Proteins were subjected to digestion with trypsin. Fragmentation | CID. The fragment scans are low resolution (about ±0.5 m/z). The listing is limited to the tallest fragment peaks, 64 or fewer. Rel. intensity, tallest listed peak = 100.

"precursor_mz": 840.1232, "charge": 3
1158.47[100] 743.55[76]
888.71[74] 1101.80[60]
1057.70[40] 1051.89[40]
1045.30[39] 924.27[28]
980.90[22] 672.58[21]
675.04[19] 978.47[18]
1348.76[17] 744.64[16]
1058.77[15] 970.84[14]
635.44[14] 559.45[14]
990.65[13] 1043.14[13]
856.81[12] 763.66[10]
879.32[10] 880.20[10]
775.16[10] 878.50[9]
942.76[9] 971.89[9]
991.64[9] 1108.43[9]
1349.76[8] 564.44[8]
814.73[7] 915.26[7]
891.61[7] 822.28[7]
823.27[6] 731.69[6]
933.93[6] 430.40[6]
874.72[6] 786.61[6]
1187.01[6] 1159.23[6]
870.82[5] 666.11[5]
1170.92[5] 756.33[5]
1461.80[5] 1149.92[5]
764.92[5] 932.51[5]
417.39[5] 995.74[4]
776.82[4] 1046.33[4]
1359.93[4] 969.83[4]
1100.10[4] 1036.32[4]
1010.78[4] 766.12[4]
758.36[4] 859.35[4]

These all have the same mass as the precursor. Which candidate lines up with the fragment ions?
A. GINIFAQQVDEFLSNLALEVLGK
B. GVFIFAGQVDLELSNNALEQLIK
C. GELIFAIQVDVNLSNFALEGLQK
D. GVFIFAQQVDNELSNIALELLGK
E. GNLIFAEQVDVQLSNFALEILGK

It is D, GVFIFAQQVDNELSNIALELLGK.

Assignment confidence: very strong
Peak assignments: b4 (417.39); y4 (430.40); y5 (559.45); b5 (564.44); b6 (635.44); b12-H2O(2+) (666.11); y6 (672.58); b12(2+) (675.04); b13(2+) (731.69); y7 (743.55); y7 M+1 (744.64); b7 (763.66); b14(2+) (775.16); y15(2+) (814.73); y8 (856.81); y16(2+) (878.50); b16(2+) (888.71); b8 (891.61); b17-H2O(2+) (915.26); b17(2+) (924.27); y17(2+) (942.76); y9 (970.84); y9 M+1 (971.89); y18(2+) (978.47); b18(2+) (980.90); b9 (990.65); b9 M+1 (991.64); b19-H2O(2+) (1036.32); b19(2+) (1045.30); y19(2+) (1051.89); y10 (1057.70); y10 M+1 (1058.77); b20(2+) (1101.80); y20(2+) (1108.43); b21(2+) (1158.47); y11 (1170.92); b12 (1348.76); b12 M+1 (1349.76); b13 (1461.80)